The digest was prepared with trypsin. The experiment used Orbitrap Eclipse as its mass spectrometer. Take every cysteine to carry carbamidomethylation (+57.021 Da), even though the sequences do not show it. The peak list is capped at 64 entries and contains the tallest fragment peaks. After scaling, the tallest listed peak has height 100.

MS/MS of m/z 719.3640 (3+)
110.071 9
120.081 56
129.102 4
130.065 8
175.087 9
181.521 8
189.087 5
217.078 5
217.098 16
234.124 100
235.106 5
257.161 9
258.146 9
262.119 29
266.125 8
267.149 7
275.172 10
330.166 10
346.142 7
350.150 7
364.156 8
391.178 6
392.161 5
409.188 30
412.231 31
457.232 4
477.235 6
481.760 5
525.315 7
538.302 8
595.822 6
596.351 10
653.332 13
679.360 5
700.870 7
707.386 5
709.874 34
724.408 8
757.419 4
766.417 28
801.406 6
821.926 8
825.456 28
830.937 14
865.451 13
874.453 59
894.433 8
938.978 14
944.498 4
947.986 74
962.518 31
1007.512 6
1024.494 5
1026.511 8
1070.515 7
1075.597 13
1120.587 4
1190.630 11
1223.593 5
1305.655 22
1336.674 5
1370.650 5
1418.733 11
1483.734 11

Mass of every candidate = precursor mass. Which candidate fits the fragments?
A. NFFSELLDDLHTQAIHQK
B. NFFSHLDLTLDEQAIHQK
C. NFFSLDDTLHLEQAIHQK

NFFSELLDDLHTQAIHQK, candidate A.

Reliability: very strong
Ions assigned:
* 110.071 = immonium H
* 120.081 = immonium F
* 129.102 = y1-H2O
* 217.098 = int FS-H2O
* 234.124 = a2
* 235.106 = int FS
* 257.161 = y2-H2O
* 258.146 = y2-NH3
* 262.119 = b2
* 266.125 = int HQ
* 275.172 = y2
* 330.166 = int SEL
* 391.178 = b3-H2O
* 392.161 = b3-NH3
* 409.188 = b3
* 412.231 = y3
* 457.232 = int LLDD
* 477.235 = int FSEL
* 481.760 = y8^2
* 525.315 = y4
* 538.302 = y9^2
* 595.822 = y10^2
* 596.351 = y5
* 653.332 = y11^2
* 700.870 = y12-H2O^2
* 707.386 = y6-NH3
* 709.874 = y12^2
* 724.408 = y6
* 766.417 = y13^2
* 821.926 = y14-H2O^2
* 825.456 = y7
* 830.937 = y14^2
* 865.451 = y15-H2O^2
* 874.453 = y15^2
* 938.978 = y16-H2O^2
* 944.498 = y8-H2O
* 947.986 = y16^2
* 962.518 = y8
* 1075.597 = y9
* 1190.630 = y10
* 1305.655 = y11
* 1418.733 = y12